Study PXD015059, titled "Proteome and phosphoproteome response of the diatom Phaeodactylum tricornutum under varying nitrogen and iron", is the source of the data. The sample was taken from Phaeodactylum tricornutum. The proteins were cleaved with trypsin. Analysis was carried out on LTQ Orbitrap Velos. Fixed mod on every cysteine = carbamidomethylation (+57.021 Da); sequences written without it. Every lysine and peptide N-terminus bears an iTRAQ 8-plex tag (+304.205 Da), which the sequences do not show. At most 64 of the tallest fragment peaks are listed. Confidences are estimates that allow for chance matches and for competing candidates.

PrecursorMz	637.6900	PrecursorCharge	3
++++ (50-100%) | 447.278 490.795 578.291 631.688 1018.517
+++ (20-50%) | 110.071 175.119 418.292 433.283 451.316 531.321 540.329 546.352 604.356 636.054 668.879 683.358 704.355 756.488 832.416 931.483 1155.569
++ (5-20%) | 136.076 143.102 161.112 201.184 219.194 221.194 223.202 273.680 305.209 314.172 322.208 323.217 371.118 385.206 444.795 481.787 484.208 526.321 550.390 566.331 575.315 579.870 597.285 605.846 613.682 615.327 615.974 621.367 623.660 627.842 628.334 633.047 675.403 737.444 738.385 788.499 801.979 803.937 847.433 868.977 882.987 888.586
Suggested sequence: LQPLHSVQETVAER
Match probability: 99%
Modifications: only the fixed ones; Molecular formula: C76[13C]7H139N24[15N]O26; Backbone bonds with an ion: 9 of 13; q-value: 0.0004; Measured neutral mass: 1910.048 Da; Residues the ladder does not order: P3-L4, T10-E13
Ion assignments: {"imm H": 110.071, "y1": 175.119, "b1": 418.292, "b5^2+": 447.278, "b6-18^2+": 481.787, "b6^2+": 490.795, "b7-18^2+": 531.321, "b7^2+": 540.329, "b2": 546.352, "y5": 575.315, "y10^2+": 578.291, "b8^2+": 604.356, "precursor-18^3+": 631.688, "b9^2+": 668.879, "y12^2+": 683.358, "y6": 704.355, "y13-18^2+": 738.385, "b4": 756.488, "y7": 832.416, "b13^2+": 868.977, "y8": 931.483, "y9": 1018.517, "y10": 1155.569}